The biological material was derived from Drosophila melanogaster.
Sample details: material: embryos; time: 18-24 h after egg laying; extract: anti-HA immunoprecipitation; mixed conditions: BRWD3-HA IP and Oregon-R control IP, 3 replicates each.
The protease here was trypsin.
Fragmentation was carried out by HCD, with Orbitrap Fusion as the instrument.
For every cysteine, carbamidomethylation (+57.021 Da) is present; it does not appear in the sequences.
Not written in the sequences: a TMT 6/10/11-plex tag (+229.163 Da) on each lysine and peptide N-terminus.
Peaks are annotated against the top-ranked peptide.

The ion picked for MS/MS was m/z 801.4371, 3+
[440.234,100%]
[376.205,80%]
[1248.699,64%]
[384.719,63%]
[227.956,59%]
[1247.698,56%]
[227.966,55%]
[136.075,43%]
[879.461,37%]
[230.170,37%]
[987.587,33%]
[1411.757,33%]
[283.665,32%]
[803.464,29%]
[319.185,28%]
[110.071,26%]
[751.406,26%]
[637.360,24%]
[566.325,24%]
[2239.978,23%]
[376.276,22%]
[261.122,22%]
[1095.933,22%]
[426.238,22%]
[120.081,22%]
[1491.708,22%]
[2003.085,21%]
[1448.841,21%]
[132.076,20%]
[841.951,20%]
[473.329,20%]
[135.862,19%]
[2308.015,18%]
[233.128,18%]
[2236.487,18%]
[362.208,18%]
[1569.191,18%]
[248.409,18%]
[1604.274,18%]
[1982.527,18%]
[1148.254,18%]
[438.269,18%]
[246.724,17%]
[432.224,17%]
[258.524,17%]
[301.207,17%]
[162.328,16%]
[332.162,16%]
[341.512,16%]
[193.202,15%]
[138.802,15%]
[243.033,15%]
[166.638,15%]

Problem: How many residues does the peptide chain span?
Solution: Peptide length = 19 residues.

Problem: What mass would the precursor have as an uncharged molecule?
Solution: Neutral mass = 3 × (m/z − 1.00728) = 2401.289 Da.

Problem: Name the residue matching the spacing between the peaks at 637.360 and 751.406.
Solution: A gap of 114.046 fits asparagine (N), residue mass 114.043.

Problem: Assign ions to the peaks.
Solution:
ion	m/z
y7+	803.464
y9+ +AI	987.587
y11+ +PY	1247.698
b1+ +A	301.207
b2+ +H	438.269
b3+ +Q	566.325
b3++	283.665
b4+ +A	637.360
b4++	319.185
b5+ +N	751.406
b5++	376.205
b6+ +Q	879.461
b6++	440.234
int. PYA	332.162
imm(H)	110.071
imm(Y)	136.075
whole tag	230.170
y11+ isotope	1248.699

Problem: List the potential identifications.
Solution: AHQANQIYPYAISLIESVR [99%]

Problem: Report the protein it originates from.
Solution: Dynein heavy chain, cytoplasmic (Dhc64C, P37276), residues 762 to 780.